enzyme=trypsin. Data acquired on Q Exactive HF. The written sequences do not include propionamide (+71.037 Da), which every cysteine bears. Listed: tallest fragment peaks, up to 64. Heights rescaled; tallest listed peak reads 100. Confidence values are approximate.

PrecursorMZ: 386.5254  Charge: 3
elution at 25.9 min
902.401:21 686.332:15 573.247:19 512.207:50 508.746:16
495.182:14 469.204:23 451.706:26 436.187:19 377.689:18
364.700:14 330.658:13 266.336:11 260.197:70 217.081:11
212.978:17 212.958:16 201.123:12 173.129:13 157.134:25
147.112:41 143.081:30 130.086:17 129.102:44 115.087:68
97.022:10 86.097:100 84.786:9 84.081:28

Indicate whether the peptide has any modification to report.
No reportable modification.

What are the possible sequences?
AALSELHCDK
Probability correct: 0.99

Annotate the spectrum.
{"84.08": "K-NH3 immonium", "86.10": "L/I immonium", "115.09": "a2+", "129.10": "y1-H2O+", "130.09": "y1-NH3+", "143.08": "b2+", "147.11": "y1+", "173.13": "internal LS-CO", "201.12": "internal LS", "217.08": "internal SE", "436.19": "y3+", "451.71": "y7++", "573.25": "y4+", "686.33": "y5+", "902.40": "y7+"}

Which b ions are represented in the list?
b2.

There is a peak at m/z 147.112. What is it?
The peak at m/z 147.112 is y1+: the last residue (K), charge 1+.

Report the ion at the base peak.
The ion at m/z 86.097 is L/I immonium, corresponding to the immonium ion of leucine or isoleucine.

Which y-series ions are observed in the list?
y1, y3, y4, y5 and y7.